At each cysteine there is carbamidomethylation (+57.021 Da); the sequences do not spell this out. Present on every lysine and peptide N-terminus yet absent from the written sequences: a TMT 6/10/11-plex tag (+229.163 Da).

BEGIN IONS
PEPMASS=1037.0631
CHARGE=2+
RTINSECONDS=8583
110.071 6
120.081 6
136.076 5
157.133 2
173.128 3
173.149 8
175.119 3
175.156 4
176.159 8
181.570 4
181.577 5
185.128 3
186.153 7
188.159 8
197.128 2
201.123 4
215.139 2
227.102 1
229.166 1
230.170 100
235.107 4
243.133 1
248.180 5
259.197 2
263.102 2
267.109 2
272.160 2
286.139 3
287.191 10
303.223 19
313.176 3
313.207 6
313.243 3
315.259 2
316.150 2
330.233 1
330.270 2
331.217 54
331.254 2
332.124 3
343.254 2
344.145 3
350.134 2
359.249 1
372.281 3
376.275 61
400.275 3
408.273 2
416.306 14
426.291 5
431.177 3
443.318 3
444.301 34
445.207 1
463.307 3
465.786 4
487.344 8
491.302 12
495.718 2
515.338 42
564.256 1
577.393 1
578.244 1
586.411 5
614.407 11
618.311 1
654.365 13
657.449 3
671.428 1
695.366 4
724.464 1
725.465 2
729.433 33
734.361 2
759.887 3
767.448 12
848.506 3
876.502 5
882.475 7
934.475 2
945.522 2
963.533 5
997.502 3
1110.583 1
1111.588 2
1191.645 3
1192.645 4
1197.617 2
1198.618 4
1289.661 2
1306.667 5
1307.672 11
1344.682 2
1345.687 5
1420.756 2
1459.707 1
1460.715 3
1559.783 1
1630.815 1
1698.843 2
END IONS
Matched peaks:
376.275 → y1
491.302 → y2
654.365 → y3
767.448 → y4
882.475 → y5
997.502 → y6
1110.583 → y7
1197.617 → y8
1344.682 → y9
1459.707 → y10
331.217 → b1
444.301 → b2
515.338 → b3
614.407 → b4
729.433 → b5
876.502 → b6
963.533 → b7
1191.645 → b9
1306.667 → b10
359.249 → y1-NH3
426.291 → b2-H2O
945.522 → b7-H2O
303.223 → a1
416.306 → a2
487.344 → a3
586.411 → a4
848.506 → a6
157.133 → int IA-CO
173.128 → int SL-CO
185.128 → int IA
201.123 → int SL
235.107 → int FS
263.102 → int DF
286.139 → int AVD
316.150 → int SLD
332.124 → int DFS-H2O
344.145 → int LDD
350.134 → int DFS
431.177 → int SLDD
120.081 → immonium F
136.076 → immonium Y
230.170 → whole tag
1111.588 → y7 iso1
Likeliest peptide: TIAVDFSLDDIYDK 99%
Modified residues: only the fixed ones | Molecular formula: C89[13C]8H151N17[15N]2O30 | Monoisotopic mass: 2072.1083 Da | Error: +1.6 ppm | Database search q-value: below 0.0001 | Source protein: Very-long-chain 3-oxoacyl-CoA reductase (Hsd17b12, O70503) | Position in protein: 104-117 | Protein's organism: Mus musculus | Observed mass: 2072.112 Da

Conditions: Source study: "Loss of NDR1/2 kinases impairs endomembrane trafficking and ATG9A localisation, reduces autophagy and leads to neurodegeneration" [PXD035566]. The sample was prepared from Mus musculus. Proteins were digested with trypsin. Note that the data were acquired on Orbitrap Eclipse with HCD fragmentation.